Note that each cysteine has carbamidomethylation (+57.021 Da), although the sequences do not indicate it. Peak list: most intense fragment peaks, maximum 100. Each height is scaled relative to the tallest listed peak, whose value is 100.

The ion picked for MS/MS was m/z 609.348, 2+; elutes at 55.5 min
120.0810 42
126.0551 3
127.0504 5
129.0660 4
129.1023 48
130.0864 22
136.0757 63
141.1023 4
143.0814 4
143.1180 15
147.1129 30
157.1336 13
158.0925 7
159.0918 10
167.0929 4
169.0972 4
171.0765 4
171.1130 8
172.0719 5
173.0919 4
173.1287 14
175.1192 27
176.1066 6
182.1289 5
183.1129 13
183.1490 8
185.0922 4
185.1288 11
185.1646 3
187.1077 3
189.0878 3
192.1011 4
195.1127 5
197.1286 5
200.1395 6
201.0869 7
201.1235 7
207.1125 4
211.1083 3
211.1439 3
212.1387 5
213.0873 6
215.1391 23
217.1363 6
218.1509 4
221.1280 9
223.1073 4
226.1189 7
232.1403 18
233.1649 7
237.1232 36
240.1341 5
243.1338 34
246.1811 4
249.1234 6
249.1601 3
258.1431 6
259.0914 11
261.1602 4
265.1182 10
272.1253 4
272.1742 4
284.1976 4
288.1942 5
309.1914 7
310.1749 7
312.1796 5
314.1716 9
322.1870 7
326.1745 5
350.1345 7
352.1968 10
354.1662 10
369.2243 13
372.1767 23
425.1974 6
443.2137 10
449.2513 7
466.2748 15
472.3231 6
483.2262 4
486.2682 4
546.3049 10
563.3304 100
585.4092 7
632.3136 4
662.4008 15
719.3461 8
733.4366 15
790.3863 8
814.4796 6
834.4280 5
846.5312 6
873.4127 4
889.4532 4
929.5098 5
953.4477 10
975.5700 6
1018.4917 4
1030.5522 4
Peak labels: 175.12 -> y1+ | 272.17 -> y2+ | 369.22 -> y3+ | 466.27 -> y4+ | 563.33 -> y5+ | 662.40 -> y6+ | 733.44 -> y7+ | 846.53 -> y8+ | 975.57 -> y9+ | 243.13 -> b2+ | 372.18 -> b3+ | 158.09 -> y1-NH3+ | 352.20 -> y3-NH3+ | 449.25 -> y4-NH3+ | 546.30 -> y5-NH3+ | 354.17 -> b3-H2O+ | 215.14 -> a2+ | 284.20 -> LAV internal | 314.17 -> ELA internal | 443.21 -> EELA internal
Top hit: IEELAVPPPPR
ID confidence: near certain
Modified residues: none
Chemical formula: C56H92N14O16
Bond coverage: 9 of 10
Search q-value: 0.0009
Measured neutral mass: 1216.681 Da
Specificity: one end was not made by the enzyme

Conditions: Protein digestion was performed with trypsin. Data were collected on Q Exactive.